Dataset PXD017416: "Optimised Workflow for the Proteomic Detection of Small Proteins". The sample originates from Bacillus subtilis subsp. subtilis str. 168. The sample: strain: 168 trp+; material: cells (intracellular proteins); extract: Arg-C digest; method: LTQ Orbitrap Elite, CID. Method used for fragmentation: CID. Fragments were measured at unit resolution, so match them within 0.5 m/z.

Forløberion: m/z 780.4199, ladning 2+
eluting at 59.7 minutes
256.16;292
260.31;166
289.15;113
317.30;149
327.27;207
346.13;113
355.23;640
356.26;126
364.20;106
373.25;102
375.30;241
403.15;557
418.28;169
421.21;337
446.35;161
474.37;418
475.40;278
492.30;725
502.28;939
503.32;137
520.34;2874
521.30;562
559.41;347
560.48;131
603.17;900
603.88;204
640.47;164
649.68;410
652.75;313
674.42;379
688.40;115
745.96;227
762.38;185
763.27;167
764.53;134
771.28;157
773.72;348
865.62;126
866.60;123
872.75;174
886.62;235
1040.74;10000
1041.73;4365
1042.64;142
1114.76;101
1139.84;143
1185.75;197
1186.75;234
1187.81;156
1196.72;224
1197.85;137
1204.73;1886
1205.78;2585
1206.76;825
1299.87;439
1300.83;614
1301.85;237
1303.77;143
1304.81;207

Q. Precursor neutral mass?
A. (m/z − 1.00728) × 2 = 1558.825 Da.

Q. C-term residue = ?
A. R = arginine.

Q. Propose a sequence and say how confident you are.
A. DFTGVPAVVDLASLR - 99%

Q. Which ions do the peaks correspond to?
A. 375.30 [y3]; 403.15 [b4-H2O]; 421.21 [b4]; 446.35 [y4]; 492.30 [a5]; 502.28 [b5-H2O]; 503.32 [b5-H2O 13C]; 520.34 [b5]; 521.30 [b5 13C]; 559.41 [y5]; 560.48 [y5 13C]; 649.68 [y13(2+)]; 674.42 [y6]; 688.40 [b7]; 886.62 [b9]; 1040.74 [y10]; 1041.73 [y10 13C]; 1196.72 [y12]; 1197.85 [y12 13C]

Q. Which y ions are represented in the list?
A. y3, y4, y5, y6, y10, y12 and y13.

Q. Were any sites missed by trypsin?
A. No missed cleavages.

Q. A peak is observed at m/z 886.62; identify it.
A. m/z 886.62, ion b9, the first 9 residues (DFTGVPAVV), charge 1+.